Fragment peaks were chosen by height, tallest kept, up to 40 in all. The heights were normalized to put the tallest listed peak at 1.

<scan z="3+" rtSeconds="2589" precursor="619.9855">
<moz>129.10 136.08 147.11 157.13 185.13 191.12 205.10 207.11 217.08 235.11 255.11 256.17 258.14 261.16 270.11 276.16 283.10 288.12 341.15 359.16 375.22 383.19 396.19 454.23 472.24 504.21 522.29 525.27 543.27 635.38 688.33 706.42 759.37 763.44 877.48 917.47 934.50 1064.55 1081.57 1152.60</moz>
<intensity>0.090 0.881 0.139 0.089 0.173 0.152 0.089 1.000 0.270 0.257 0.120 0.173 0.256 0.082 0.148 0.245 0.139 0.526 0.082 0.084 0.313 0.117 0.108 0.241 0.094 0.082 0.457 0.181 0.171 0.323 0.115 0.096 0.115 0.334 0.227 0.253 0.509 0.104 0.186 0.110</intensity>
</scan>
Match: AYSEALAAFGNGALFVEK (99%)
PTMs: none; Theoretical neutral mass: 1856.9309 Da; Precursor error: +2.0 ppm; Share of listed intensity explained: 84%; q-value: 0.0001; Residues the ladder does not order: A1-Y2, S3-A7
Fragment assignments: 147.11 -> y1+, 276.16 -> y2+, 375.22 -> y3+, 522.29 -> y4+, 635.38 -> y5+, 706.42 -> y6+, 763.44 -> y7+, 877.48 -> y8+, 934.50 -> y9+, 1081.57 -> y10+, 1152.60 -> y11+, 235.11 -> b2+, 129.10 -> y1-H2O+, 258.14 -> y2-H2O+, 917.47 -> y9-NH3+, 1064.55 -> y10-NH3+, 504.21 -> b5-H2O+, 688.33 -> b7-H2O+, 759.37 -> b8-H2O+, 207.11 -> a2+, 157.13 -> internal-AL-CO, 185.13 -> internal-AL, 205.10 -> internal-FG, 217.08 -> internal-SE, 256.17 -> internal-ALA, 261.16 -> internal-LF, 270.11 -> internal-SEA-H2O, 288.12 -> internal-SEA, 136.08 -> Y immonium

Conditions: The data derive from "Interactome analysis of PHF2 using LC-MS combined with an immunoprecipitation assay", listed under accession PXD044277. The sample derives from Homo sapiens. Experimental condition: strain: HepG2; material: cells; genotype: overexpression of Flag/SBP-tagged PHF2; extract: streptavidin affinity pull-down; treatment: bait: Flag/SBP-PHF2. For digestion, trypsin was used. How were the spectra acquired? On Q Exactive, using HCD.